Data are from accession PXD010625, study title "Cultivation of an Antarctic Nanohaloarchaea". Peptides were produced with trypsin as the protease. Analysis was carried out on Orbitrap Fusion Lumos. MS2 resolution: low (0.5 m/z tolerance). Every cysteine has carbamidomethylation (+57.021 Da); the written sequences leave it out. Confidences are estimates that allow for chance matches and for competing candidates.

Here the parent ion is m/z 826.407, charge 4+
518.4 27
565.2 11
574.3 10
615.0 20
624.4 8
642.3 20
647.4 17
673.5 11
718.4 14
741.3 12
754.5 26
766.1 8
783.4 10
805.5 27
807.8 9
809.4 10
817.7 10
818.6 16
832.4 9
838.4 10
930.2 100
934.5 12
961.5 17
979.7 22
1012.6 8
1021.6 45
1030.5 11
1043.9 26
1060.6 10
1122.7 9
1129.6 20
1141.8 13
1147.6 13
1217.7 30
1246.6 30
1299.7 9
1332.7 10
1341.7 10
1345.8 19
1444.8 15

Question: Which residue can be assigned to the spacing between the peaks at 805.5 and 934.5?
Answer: They sit 129.0 apart, and that matches glutamate (E) (residue mass 129.0).

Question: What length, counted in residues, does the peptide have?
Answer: Length: 30 residues.

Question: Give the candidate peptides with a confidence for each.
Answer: KFDDPTQEVSVVVPADKDDPVSESAEPVFR 99%

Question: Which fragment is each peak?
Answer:
ion	m/z
y17^2	930.2
y9	1021.6
b11	1246.6
y11	1217.7
y7	805.5
y4	518.4
b19^2 or b29^3	1043.9
y18^2	979.7
b10-H2O	1129.6
b12	1345.8
y5	647.4
b8	961.5
b13	1444.8
y6	718.4
b21^2	1141.8
b10	1147.6
y8	934.5
b12^2	673.5
y12	1332.7
b9	1060.6
b10^2	574.3
y25-H2O^2	1341.7
b7	832.4